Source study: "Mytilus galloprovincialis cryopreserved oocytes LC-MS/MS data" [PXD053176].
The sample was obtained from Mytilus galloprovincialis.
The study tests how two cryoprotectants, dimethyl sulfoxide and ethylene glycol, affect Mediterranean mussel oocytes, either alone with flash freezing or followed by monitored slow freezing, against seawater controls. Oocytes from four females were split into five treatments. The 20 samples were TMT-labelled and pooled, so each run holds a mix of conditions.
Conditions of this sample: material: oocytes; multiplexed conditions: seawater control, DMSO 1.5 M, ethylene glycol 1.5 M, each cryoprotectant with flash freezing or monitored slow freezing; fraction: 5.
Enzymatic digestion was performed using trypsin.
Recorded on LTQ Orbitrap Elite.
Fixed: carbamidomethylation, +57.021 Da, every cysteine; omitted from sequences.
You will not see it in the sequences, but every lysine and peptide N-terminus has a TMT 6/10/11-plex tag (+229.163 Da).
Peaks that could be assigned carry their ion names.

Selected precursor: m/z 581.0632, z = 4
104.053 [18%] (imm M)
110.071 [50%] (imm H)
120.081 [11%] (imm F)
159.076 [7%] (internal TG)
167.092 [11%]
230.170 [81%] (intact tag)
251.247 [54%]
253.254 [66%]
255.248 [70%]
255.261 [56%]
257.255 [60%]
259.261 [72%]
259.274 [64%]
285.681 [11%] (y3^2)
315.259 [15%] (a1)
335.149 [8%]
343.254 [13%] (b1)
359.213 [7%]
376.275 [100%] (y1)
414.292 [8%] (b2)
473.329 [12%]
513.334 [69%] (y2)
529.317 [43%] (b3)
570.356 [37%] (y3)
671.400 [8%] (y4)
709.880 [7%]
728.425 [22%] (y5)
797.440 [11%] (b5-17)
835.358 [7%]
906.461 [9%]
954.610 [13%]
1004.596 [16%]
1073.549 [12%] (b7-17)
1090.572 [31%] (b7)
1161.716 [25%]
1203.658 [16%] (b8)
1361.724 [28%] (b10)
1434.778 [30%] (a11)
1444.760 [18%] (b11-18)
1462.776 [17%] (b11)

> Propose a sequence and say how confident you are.
IADERFEITGTMGTGHK, probability 99%